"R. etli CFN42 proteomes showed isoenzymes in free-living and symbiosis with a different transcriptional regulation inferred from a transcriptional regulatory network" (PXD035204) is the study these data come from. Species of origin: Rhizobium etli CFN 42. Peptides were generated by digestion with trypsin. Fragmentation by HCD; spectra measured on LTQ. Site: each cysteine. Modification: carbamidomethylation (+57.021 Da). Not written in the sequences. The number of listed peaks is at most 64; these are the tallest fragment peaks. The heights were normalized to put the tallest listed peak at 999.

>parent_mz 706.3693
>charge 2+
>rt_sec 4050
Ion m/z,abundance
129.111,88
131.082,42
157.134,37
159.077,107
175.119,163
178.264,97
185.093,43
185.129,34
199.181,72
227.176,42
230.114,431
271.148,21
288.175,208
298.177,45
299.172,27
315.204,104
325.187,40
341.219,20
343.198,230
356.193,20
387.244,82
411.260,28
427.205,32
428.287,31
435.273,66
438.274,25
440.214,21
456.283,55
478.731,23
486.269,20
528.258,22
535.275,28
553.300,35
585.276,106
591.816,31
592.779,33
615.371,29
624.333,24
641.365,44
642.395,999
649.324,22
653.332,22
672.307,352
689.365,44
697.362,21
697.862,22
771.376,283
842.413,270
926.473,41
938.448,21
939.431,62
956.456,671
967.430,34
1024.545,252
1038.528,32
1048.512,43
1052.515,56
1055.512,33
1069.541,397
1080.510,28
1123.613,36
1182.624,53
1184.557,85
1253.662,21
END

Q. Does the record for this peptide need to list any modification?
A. No, none to report.

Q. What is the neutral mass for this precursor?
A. Mass (neutral) 1410.724 Da, computed as (m/z − 1.00728) × 2.

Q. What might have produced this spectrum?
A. SAALLNAVSGTHDR
Assignment confidence: near certain, 99%
Could also be: none in contention

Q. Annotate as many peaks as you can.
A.
- a2, 131.08
- AL-CO internal, 157.13
- b2, 159.08
- y1, 175.12
- AL internal, 185.13
- LL-CO internal, 199.18
- LL internal, 227.18
- b3, 230.11
- LNA internal, 299.17
- a4, 315.20
- b4-H2O, 325.19
- LLN internal, 341.22
- b4, 343.20
- y3, 427.21
- a5, 428.29
- b5-H2O, 438.27
- b5, 456.28
- y9++, 478.73
- y4, 528.26
- y10++, 535.28
- b6-NH3, 553.30
- y5, 585.28
- y11++, 591.82
- b7-NH3, 624.33
- b7, 641.37
- y6, 672.31
- precursor-H2O++, 697.36
- precursor-NH3++, 697.86
- y7, 771.38
- y8, 842.41
- y9-H2O, 938.45
- y9-NH3, 939.43
- y9, 956.46
- y10-NH3, 1052.52
- y10, 1069.54
- y11, 1182.62
- y12, 1253.66

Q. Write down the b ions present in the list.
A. b2, b3, b4, b5 and b7.

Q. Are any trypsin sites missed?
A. The peptide contains none.

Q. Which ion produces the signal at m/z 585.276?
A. m/z 585.276 is identified as y5, representing the last 5 residues (GTHDR), charge 1+.